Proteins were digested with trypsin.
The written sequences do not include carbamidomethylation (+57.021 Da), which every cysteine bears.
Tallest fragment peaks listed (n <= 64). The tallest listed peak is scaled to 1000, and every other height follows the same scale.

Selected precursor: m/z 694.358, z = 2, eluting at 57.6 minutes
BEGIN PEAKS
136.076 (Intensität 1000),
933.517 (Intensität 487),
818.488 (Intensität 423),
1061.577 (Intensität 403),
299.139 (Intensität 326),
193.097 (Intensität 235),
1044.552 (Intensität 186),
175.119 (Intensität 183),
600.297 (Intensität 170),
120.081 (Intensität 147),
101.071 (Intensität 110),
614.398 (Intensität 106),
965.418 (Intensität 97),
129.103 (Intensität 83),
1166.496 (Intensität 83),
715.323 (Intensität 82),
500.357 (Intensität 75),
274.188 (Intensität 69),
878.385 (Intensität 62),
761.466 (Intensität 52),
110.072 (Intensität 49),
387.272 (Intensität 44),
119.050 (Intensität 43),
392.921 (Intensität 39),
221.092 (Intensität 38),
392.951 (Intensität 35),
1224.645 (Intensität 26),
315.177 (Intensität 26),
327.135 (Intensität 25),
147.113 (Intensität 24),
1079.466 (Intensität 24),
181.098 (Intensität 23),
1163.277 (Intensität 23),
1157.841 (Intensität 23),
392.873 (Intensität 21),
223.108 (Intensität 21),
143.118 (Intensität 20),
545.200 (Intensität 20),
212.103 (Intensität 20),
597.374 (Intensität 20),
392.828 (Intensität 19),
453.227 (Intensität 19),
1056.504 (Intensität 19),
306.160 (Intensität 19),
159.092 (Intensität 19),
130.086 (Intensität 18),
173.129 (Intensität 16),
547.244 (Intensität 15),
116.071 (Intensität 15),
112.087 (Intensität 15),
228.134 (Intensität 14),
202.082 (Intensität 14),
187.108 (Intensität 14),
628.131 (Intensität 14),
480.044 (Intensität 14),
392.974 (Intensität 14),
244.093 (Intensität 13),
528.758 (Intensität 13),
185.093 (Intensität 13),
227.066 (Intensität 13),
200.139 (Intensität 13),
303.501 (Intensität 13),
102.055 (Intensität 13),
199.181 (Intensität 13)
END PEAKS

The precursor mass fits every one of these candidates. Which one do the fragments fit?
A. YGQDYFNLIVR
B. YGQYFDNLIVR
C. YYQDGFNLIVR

C, sequence YYQDGFNLIVR. Matching b and y ions: 8 for A, 7 for B and 11 for C.

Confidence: 99%
Interpreted peaks: immonium Y (136.08); y8 (933.52); y7 (818.49); y9 (1061.58); a2 (299.14); y9-NH3 (1044.55); y1 (175.12); immonium F (120.08); immonium Q (101.07); y5 (614.40); y4 (500.36); y2 (274.19); y6 (761.47); y3 (387.27); y10 (1224.65); b2 (327.14); y5-NH3 (597.37); immonium R-NH3 (112.09); int. NL (228.13); int. QD (244.09); int. NL-CO (200.14)
Another precursor seems to contribute: GYSNSYDFFMR [z=2] - b2 (221.09); y2 (306.16); y3 (453.23); y4 (600.30); y5 (715.32); y6 (878.39); y7 (965.42); y8 (1079.47); y9 (1166.50)